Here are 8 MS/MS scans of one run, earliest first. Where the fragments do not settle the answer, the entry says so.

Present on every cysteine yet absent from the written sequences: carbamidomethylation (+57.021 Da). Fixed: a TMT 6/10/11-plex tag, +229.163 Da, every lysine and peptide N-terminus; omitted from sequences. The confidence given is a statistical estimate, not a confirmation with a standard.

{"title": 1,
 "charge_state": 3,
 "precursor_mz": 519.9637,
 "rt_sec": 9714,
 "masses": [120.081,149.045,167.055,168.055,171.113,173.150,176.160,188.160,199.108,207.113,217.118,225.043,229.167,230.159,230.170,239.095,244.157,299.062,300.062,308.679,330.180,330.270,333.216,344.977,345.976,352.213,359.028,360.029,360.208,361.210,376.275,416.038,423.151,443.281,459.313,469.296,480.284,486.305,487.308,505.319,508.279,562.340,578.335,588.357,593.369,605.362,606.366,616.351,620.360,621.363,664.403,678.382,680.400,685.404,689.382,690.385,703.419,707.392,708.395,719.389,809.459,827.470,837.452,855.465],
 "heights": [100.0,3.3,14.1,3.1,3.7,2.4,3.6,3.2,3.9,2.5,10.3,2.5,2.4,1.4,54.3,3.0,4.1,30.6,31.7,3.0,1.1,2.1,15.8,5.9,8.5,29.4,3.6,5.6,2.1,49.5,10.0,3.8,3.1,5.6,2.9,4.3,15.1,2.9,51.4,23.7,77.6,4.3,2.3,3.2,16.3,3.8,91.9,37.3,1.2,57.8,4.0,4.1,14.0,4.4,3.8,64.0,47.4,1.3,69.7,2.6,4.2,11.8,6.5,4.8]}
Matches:
1) MFLSFPTT(+27.99)K - good
PTMs: formylation on T8
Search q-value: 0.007
Peak annotations: 120.081 [imm(F)] | 606.366 [y3] | 508.279 [b2] | 708.395 [b4] | 690.385 [b4-H2O] | 621.363 [b3] | 230.170 [whole tag] | 487.308 [y2-H2O] | 361.210 [b1] | 703.419 [y4] | 352.213 [y4²⁺] | 505.319 [y2] | 593.369 [a3] | 333.216 [a1] | 480.284 [a2] | 680.400 [a4] | 827.470 [a5] | 376.275 [y1] | 837.452 [b5-H2O] | 855.465 [b5] | 685.404 [y4-H2O] | 244.157 [y2-H2O²⁺] | 199.108 [internal PT] | 171.113 [internal PT-CO] | 588.357 [y3-H2O]

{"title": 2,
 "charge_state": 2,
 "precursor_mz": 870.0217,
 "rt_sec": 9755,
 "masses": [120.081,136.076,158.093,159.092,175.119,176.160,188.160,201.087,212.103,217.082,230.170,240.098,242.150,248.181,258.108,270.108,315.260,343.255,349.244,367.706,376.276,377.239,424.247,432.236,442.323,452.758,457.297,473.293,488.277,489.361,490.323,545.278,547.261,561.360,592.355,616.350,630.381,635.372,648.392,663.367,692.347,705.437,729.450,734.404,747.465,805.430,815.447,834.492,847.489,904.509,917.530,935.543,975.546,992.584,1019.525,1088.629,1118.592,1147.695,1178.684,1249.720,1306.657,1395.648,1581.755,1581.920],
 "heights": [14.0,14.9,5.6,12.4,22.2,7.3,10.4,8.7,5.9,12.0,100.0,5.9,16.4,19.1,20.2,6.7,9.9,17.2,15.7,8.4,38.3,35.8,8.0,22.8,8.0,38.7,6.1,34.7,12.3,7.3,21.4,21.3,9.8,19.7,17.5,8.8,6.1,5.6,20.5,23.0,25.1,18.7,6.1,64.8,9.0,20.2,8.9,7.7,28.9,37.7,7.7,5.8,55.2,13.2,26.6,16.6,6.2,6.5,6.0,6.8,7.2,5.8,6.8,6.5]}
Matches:
1) FLASVSTVLTS(+27.99)K - tentative
2) FLASVSTVLT(+27.99)SK - tentative
Same sequence; the site is what is uncertain.
Peak annotations under the best match: 230.170 [whole tag] | 376.276 [y1] | 377.239 [b1] | 473.293 [y2-H2O] | 490.323 [b2] | 648.392 [b4] | 561.360 [b3] | 705.437 [y4] | 592.355 [y3] | 349.244 [a1] | 120.081 [imm(F)] | 992.584 [y7] | 488.277 [y7-NH3²⁺] | 747.465 [b5] | 917.530 [b7-H2O] | 834.492 [b6] | 1249.720 [y10] | 1147.695 [b9] | 729.450 [b5-H2O] | 630.381 [b4-H2O] | 1178.684 [y9] | 935.543 [b7]

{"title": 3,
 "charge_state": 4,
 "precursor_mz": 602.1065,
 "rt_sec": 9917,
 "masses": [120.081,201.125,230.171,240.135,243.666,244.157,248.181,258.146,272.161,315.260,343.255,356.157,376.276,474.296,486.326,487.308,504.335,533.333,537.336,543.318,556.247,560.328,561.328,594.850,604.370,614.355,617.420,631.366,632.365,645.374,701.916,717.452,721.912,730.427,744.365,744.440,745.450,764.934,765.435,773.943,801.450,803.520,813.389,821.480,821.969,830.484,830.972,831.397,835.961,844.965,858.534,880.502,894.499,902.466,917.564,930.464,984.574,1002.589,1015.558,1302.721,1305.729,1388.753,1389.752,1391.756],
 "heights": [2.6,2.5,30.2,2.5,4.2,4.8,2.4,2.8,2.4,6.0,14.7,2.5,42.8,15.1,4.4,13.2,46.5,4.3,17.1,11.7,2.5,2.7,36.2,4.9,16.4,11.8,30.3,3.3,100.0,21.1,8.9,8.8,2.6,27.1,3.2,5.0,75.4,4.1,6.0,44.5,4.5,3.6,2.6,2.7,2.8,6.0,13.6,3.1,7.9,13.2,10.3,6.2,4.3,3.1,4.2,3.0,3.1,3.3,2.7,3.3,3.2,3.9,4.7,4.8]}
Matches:
1) LMSALLSGLTDRNSVIQK with an M+1 precursor - firm
PTMs: only the fixed ones
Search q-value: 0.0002
Peak annotations: 632.365 [b4] | 745.450 [b5] | 504.335 [y2] | 773.943 [y12²⁺] | 376.276 [y1] | 561.328 [b3] | 617.420 [y3] | 230.171 [whole tag] | 730.427 [y11²⁺] | 645.374 [y9²⁺] | 537.336 [y7²⁺] | 604.370 [a4] | 474.296 [b2] | 343.255 [b1] | 487.308 [y2-NH3] | 844.965 [b14²⁺] | 614.355 [b4-H2O] | 543.318 [b3-H2O] | 858.534 [b6] | 701.916 [y10²⁺] | 717.452 [a5] | 835.961 [b14-H2O²⁺] | 315.260 [a1] | 765.435 [y12-NH3²⁺] | 830.484 [y13²⁺] | 594.850 [y8²⁺] | 244.157 [y2-NH3²⁺] | 801.450 [b13²⁺] | 486.326 [y2-H2O] | 533.333 [a3] | 894.499 [b15²⁺] | 917.564 [y6] | 764.934 [y12-H2O²⁺] | 803.520 [y5] | 1002.589 [b8] | 984.574 [b8-H2O] | 821.969 [y13-NH3²⁺] | 258.146 [internal LSG] | 821.480 [y13-H2O²⁺] | 721.912 [y11-NH3²⁺] | 201.125 [internal LS] | 240.135 [internal LSG-H2O] | 272.161 [internal SAL]

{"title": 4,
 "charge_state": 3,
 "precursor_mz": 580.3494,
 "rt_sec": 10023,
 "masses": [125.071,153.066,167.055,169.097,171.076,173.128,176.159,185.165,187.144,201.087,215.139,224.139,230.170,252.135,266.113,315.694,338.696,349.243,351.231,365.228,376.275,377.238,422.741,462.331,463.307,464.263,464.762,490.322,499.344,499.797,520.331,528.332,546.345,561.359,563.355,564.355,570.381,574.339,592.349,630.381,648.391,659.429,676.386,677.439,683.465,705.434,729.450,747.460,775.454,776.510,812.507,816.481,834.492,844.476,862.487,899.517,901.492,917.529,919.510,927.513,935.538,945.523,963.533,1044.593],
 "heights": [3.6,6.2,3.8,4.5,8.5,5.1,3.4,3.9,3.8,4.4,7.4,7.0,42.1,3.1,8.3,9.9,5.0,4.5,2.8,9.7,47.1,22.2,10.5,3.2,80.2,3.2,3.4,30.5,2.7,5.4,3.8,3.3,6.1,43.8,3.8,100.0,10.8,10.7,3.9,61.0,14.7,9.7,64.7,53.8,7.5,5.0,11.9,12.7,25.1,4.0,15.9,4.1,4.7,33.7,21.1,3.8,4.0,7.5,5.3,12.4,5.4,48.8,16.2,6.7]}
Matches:
1) FLASVS(+27.99)TVLTSK - tentative
2) FLASVST(+27.99)VLTSK - speculative
Same sequence; the site is what is uncertain.
Peak annotations under the best match: 564.355 [y3] | 463.307 [y2] | 630.381 [b4-H2O] | 677.439 [y4] | 945.523 [b7-H2O] | 376.275 [y1] | 561.359 [b3] | 230.170 [whole tag] | 844.476 [b6-H2O] | 490.322 [b2] | 377.238 [b1] | 862.487 [b6] | 963.533 [b7] | 648.391 [b4] | 747.460 [b5] | 729.450 [b5-H2O] | 659.429 [y4-H2O] | 215.139 [internal LT] | 1044.593 [b8-H2O] | 546.345 [y3-H2O] | 935.538 [a7] | 834.492 [a6] | 349.243 [a1] | 776.510 [y5] | 187.144 [internal LT-CO] | 462.331 [a2]

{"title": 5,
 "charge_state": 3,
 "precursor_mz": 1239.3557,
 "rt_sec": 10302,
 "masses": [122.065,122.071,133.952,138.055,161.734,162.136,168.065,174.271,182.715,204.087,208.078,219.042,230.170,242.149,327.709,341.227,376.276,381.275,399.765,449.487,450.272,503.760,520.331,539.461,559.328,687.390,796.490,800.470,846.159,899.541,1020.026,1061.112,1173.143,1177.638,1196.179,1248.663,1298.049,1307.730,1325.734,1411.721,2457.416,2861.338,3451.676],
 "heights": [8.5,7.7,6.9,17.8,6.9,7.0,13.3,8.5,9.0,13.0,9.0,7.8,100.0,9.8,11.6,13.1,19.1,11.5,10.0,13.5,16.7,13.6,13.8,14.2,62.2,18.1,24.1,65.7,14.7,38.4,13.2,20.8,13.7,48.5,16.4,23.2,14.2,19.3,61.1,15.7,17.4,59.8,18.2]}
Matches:
1) TLDAGLVYDAYLAPNNLKPVVAEFYGSK - good
PTMs: only the fixed ones
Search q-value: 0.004
Peptide ends: one end was not made by the enzyme
Peak annotations: 230.170 [whole tag] | 800.470 [b6] | 559.328 [b3] | 1325.734 [y10] | 1177.638 [b9] | 899.541 [b7] | 796.490 [internal PNNLK] | 1248.663 [b10] | 1061.112 [y15²⁺] | 1307.730 [y10-H2O] | 376.276 [y1] | 687.390 [b5] | 1196.179 [b18²⁺] | 1411.721 [b11] | 520.331 [y3] | 242.149 [internal AGL]

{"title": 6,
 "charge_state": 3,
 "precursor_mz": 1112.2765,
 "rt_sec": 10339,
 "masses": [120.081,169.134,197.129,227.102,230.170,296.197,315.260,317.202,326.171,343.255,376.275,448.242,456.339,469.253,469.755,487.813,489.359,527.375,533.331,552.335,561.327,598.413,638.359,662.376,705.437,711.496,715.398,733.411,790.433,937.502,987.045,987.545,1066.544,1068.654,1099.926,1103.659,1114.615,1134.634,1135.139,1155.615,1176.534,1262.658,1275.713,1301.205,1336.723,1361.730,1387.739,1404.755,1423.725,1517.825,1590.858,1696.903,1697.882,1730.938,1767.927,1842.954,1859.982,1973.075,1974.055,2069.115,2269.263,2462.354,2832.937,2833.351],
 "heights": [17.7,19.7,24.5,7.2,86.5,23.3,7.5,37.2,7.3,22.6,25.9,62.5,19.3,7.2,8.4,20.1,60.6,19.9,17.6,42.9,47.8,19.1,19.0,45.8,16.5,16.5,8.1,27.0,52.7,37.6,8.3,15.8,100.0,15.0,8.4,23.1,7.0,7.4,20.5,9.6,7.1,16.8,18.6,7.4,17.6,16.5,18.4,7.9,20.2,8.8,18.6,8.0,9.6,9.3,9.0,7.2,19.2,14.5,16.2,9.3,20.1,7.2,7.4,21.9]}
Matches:
1) SMITAGFEPVVIENVLEGDELRTDLK with an M+1 precursor - firm
PTMs: only the fixed ones
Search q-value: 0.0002
Peak annotations: 1066.544 [b8] | 230.170 [whole tag] | 448.242 [b2] | 489.359 [y2] | 790.433 [b6] | 561.327 [b3] | 662.376 [b4] | 552.335 [y7²⁺] | 937.502 [b7] | 317.202 [b1] | 733.411 [b5] | 376.275 [y1] | 197.129 [internal PV] | 296.197 [internal PVV] | 1103.659 [y7] | 1135.139 [y18²⁺ iso1] | 487.813 [y6²⁺] | 169.134 [internal PV-CO] | 1859.982 [y14] | 638.359 [y9²⁺] | 1275.713 [y9] | 1387.739 [y10-NH3] | 120.081 [imm(F)] | 533.331 [a3] | 1336.723 [y22²⁺] | 1262.658 [b10] | 1361.730 [b11] | 705.437 [y4] | 987.545 [y15²⁺ iso1] | 1973.075 [y15] | 1730.938 [y13] | 1517.825 [y11] | 987.045 [y15²⁺] | 715.398 [b5-H2O] | 1404.755 [y10] | 1134.634 [y18²⁺] | 1301.205 [y21²⁺] | 326.171 [internal EPV] | 227.102 [internal EP] | 1842.954 [y14-NH3]

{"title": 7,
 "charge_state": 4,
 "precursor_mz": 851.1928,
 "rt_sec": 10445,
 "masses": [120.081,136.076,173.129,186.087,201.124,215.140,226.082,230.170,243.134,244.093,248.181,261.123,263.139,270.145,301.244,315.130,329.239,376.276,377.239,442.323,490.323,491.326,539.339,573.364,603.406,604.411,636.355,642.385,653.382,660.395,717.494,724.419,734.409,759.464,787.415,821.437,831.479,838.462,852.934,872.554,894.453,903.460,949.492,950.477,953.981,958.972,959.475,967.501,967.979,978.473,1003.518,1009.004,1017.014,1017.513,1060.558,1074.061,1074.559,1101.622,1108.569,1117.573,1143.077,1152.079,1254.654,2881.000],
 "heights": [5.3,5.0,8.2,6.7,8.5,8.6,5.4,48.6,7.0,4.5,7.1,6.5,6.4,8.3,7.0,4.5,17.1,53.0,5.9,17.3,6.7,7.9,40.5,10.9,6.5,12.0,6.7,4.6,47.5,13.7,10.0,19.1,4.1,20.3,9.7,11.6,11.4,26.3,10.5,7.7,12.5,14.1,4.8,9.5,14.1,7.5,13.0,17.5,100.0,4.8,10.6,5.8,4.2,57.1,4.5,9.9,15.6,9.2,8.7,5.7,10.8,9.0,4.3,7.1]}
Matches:
1) VLMSVLNDNSRDMTEVISSLENANYK with an M+1 precursor - firm
PTMs: only the fixed ones
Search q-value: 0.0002
Peak annotations: 967.979 [b15²⁺] | 1017.513 [b16²⁺] | 376.276 [y1] | 230.170 [whole tag] | 653.382 [y3] | 539.339 [y2] | 838.462 [y5] | 759.464 [b5] | 724.419 [y4] | 967.501 [y6] | 442.323 [b2] | 329.239 [b1] | 1074.559 [b17²⁺ iso1] | 903.460 [b14²⁺] | 660.395 [b4] | 959.475 [b15-NH3²⁺] | 894.453 [b14-H2O²⁺] | 821.437 [y5-NH3] | 573.364 [b3] | 852.934 [b13²⁺] | 1074.061 [b17²⁺] | 787.415 [b12²⁺] | 950.477 [y6-NH3] | 1101.622 [b8] | 1152.079 [b19-H2O²⁺] | 1108.569 [b18-H2O²⁺] | 215.140 [internal LE-CO] | 201.124 [internal IS] | 173.129 [internal IS-CO] | 872.554 [b6] | 958.972 [b15-H2O²⁺] | 243.134 [internal LE] | 301.244 [a1] | 636.355 [y3-NH3] | 186.087 [internal NA] | 1009.004 [b16-NH3²⁺] | 1117.573 [b18²⁺] | 226.082 [internal EN-H2O] | 136.076 [imm(Y)] | 949.492 [y6-H2O] | 642.385 [b4-H2O] | 315.130 [internal ENA] | 244.093 [internal EN] | 1254.654 [y9]

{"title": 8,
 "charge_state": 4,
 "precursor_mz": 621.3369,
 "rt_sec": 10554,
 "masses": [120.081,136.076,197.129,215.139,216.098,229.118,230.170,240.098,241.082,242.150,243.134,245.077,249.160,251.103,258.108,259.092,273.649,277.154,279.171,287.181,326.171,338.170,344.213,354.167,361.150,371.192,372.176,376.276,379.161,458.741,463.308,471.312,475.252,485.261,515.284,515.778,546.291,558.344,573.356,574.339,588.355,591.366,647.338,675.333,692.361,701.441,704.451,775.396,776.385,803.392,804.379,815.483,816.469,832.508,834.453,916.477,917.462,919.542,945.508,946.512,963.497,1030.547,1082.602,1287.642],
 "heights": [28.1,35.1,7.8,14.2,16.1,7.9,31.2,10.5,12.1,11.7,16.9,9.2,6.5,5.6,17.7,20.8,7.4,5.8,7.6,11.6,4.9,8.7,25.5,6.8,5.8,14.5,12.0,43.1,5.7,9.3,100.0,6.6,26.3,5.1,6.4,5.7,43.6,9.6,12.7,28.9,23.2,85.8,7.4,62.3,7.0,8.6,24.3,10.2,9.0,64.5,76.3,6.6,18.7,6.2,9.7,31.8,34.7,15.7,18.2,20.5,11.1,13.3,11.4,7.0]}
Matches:
1) NMAEQIIQ(+0.98)EIYSQIQSK - tentative
2) NMAEQ(+0.98)IIQEIYSQIQSK - speculative
Same sequence; the site is what is uncertain.
Peak annotations under the best match: 463.308 [y2] | 591.366 [y3] | 803.392 [b5] | 675.333 [b4] | 546.291 [b3] | 376.276 [y1] | 136.076 [imm(Y)] | 916.477 [b6] | 230.170 [whole tag] | 574.339 [y3-NH3] | 475.252 [b2] | 344.213 [b1] | 704.451 [y4] | 259.092 [internal Q(+0.98)E] | 258.108 [internal EQ] | 243.134 [internal IQ(+0.98)] | 216.098 [internal SQ] | 919.542 [y6] | 371.192 [internal EQI] | 215.139 [internal IQ(+0.98)-CO] | 573.356 [y3-H2O] | 241.082 [internal Q(+0.98)E-H2O] | 372.176 [internal IQ(+0.98)E] | 242.150 [internal QI] | 287.181 [y3-H2O²⁺] | 1082.602 [y7] | 240.098 [internal EQ-H2O] | 775.396 [a5] | 647.338 [a4] | 1287.642 [b9] | 354.167 [internal IQ(+0.98)E-H2O] | 815.483 [y5-NH3] | 249.160 [internal IY-CO] | 832.508 [y5] | 361.150 [internal YSQ-H2O] | 277.154 [internal IY] | 379.161 [internal YSQ] | 251.103 [internal YS] | 485.261 [internal IIQ(+0.98)E]

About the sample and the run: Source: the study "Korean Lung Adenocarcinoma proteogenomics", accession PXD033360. Source organism: Homo sapiens. Experimental condition: material: lung tissue; clinical group: never-smoker lung adenocarcinoma without EGFR or ALK alteration; extract: tryptic peptides, high-pH reversed-phase fraction, global proteome; fraction: 10. The peptides come from proteins digested with trypsin. Measured on Q Exactive (HCD).